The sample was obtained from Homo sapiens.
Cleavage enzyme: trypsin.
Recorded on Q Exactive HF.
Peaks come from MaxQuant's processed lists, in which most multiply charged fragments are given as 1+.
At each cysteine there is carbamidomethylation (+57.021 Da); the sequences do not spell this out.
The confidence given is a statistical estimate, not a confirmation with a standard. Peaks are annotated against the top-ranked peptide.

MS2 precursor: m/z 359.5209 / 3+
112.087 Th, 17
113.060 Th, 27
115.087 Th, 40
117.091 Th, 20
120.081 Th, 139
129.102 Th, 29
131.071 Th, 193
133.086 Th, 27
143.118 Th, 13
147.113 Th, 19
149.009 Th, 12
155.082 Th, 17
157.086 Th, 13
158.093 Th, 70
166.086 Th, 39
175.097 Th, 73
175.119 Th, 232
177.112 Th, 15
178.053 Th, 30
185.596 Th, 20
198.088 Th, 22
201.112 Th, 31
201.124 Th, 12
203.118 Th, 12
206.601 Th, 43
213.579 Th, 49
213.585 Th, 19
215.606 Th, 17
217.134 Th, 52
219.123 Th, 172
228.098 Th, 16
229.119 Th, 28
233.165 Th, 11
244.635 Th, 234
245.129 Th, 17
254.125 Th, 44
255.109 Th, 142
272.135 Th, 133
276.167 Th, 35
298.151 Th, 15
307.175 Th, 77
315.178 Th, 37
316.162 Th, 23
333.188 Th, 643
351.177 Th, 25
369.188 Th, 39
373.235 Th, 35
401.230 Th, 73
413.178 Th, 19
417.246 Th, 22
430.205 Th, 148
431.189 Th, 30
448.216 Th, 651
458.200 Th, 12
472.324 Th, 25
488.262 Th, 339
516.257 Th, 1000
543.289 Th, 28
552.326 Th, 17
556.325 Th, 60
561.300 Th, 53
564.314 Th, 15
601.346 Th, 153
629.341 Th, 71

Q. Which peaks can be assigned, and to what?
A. 175.119: y1; 276.167: y2; 333.188: y3; 448.216: y4; 561.300: y5; 158.093: y1-NH3; 315.178: y3-H2O; 316.162: y3-NH3; 430.205: y4-H2O; 431.189: y4-NH3; 215.606: y4-H2O++; 543.289: y5-H2O; 201.124: int. LD-CO; 229.119: int. LD; 112.087: imm. R-NH3

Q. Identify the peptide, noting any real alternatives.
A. ELLCLDGTR
Confidence: very likely

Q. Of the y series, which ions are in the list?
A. y1, y2, y3, y4 and y5.

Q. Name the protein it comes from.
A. Serotransferrin (TF, P02787), residues 579 to 587.

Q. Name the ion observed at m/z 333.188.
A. m/z 333.188 is due to y3, that is, the last 3 residues (GTR), charge 1+.

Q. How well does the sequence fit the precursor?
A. The mass error is +7.1 ppm, as the calculated m/z is 359.5183.